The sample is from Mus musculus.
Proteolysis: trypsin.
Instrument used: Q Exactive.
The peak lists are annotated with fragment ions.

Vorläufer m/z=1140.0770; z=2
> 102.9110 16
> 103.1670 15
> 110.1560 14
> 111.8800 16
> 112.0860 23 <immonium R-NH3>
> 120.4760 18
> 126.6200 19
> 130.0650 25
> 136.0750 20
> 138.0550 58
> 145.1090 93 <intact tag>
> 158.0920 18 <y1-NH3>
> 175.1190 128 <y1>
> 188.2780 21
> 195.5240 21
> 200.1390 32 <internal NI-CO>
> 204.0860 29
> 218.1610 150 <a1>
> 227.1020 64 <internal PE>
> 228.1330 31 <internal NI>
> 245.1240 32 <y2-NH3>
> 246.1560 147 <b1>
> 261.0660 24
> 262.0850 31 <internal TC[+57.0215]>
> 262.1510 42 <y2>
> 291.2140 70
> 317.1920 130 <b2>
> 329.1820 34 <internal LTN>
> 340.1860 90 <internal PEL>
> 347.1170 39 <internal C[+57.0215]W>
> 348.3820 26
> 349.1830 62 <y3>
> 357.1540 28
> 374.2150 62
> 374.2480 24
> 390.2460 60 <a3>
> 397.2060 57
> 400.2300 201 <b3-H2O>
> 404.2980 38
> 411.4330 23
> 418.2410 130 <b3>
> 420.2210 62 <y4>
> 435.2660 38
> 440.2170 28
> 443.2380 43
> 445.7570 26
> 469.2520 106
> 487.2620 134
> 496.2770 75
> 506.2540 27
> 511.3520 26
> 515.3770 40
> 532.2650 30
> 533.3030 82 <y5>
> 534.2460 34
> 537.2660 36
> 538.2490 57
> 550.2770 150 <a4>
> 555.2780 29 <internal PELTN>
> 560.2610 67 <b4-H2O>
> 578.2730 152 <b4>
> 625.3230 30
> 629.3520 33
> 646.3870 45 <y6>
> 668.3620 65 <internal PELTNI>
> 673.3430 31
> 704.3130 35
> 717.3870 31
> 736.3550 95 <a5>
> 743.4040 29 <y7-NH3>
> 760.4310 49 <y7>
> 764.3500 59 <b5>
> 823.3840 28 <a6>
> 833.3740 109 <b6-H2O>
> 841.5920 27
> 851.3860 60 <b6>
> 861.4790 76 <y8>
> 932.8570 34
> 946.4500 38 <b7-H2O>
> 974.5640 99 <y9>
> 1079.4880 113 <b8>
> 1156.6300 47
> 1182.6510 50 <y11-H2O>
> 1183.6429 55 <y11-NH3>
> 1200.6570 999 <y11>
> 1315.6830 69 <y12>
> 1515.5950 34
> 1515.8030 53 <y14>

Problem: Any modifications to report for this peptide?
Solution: Yes, record an iTRAQ 4-plex tag on the N-terminus and carbamidomethylation on C4.

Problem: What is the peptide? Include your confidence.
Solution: [+144.1021]-TATC[+57.0215]WSLDPELTNILASSR
Match confidence: 99%
Other contenders: none

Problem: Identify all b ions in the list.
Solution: b1, b2, b3, b4, b5, b6 and b8.

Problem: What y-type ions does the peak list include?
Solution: y1, y2, y3, y4, y5, y6, y7, y8, y9, y11, y12 and y14.

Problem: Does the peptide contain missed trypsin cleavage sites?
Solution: Missed cleavages: none.

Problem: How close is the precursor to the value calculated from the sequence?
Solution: Referenced to the computed m/z of 1140.0765, the error is +0.4 ppm.